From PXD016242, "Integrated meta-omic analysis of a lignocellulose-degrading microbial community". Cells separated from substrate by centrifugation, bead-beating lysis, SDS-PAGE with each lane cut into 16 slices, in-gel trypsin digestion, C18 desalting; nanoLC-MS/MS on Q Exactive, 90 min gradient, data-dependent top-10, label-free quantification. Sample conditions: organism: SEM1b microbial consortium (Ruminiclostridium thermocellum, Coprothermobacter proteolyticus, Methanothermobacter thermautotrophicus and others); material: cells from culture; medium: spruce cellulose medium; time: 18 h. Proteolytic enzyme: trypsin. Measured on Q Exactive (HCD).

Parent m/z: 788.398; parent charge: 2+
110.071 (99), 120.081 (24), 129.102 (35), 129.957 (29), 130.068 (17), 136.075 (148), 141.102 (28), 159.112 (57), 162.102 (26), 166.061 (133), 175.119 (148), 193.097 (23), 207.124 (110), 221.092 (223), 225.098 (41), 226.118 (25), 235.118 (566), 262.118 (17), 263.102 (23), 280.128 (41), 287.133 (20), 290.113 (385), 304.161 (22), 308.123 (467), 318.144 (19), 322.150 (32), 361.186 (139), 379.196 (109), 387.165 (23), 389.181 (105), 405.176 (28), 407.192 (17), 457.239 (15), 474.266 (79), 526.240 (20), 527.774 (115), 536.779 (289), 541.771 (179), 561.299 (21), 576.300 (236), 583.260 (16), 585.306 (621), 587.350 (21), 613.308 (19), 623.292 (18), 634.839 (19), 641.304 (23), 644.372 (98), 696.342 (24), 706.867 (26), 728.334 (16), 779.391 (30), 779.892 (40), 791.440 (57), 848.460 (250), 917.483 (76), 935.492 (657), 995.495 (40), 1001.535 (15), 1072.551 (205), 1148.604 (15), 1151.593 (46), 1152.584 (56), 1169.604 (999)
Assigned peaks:
y(11): 1169.604
y(9): 935.492
y(11) 2+: 585.306
internal-PH: 235.118
b(3): 308.123
b(3)-H2O: 290.113
y(10) 2+: 536.779
y(8): 848.460
y(11)-H2O 2+: 576.300
b(2): 221.092
y(10): 1072.551
immonium Y: 136.075
y(1): 175.119
y(10)-H2O 2+: 527.774
internal-PH-CO: 207.124
a(4): 379.196
b(4)-H2O: 389.181
immonium H: 110.071
y(6): 644.372
y(4): 474.266
y(9)-H2O: 917.483
y(7): 791.440
y(11)-NH3: 1152.584
y(11)-H2O: 1151.593
a(3): 280.128
internal-HS: 225.098
parent-H2O 2+ isotope: 779.892
internal-PHS: 322.150
parent-H2O 2+: 779.391
y(14) 2+: 706.867
immonium F: 120.081
b(6): 641.304
a(2): 193.097
y(2): 304.161
y(5): 587.350
internal-PHSGF: 526.240
y(2)-NH3: 287.133
y(12) 2+: 634.839
a(6): 613.308
b(6)-H2O: 623.292
internal-GFG: 262.118
b(4): 407.192
b(7): 728.334
internal-PHSGFG: 583.260
y(4)-NH3: 457.239
Candidate: YGSVPHSGFGIGLER (near certain)
Chemical formula: C71H106N20O21; Backbone bonds with an ion: 13 of 14; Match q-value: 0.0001; Source protein: Asparagine--tRNA ligase (asnS, B5Y849); Organism: Coprothermobacter proteolyticus; Observed mass: 1574.781 Da